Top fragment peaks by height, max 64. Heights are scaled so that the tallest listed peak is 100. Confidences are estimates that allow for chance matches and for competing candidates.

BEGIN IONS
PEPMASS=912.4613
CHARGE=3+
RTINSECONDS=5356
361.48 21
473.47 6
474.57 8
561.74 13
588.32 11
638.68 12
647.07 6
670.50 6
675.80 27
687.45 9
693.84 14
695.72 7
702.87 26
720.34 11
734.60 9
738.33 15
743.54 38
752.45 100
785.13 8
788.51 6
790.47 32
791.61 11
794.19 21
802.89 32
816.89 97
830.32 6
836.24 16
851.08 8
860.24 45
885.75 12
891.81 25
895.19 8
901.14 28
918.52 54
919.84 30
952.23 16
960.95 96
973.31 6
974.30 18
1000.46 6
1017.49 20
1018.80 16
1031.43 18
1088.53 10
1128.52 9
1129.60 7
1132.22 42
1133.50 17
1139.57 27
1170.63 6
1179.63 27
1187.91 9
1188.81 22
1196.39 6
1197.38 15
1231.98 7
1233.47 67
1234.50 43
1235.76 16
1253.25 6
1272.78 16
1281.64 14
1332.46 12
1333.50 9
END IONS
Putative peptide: TEIDK(+229.16)PSQM(+15.99)QVTDVQDNSISVR
Confidence: 0.98
Not ruled out: none
Mods: a TMT 6/10/11-plex tag on K5 and oxidation on M9 | Error: -0.9 ppm | Explained intensity: 39% | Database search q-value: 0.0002 | Measured neutral mass: 2734.362 Da
Labelled peaks:
y3	361.48
y4	474.57
b9++	638.68
a5	788.51
y7	790.47
y7 13C	791.61
b12++	802.89
b13-H2O++	851.08
b13++	860.24
y8	918.52
y17++	960.95
y9	1017.49
b16++	1031.43
b8	1128.52
b8 13C	1129.60
y18++	1139.57
b20++	1231.98
y11	1233.47
y11 13C	1234.50
y20++	1253.25

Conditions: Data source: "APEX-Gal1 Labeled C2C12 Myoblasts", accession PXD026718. Taxon: Mus musculus. The sample: strain: C2C12; material: myoblast cells; treatment: APEX-galectin-1 proximity labeling; extract: streptavidin enrichment of biotinylated proteins. The protease here was trypsin. Note that the data were acquired on Orbitrap Fusion with CID fragmentation. Expect fragment mass errors of up to 0.5 m/z.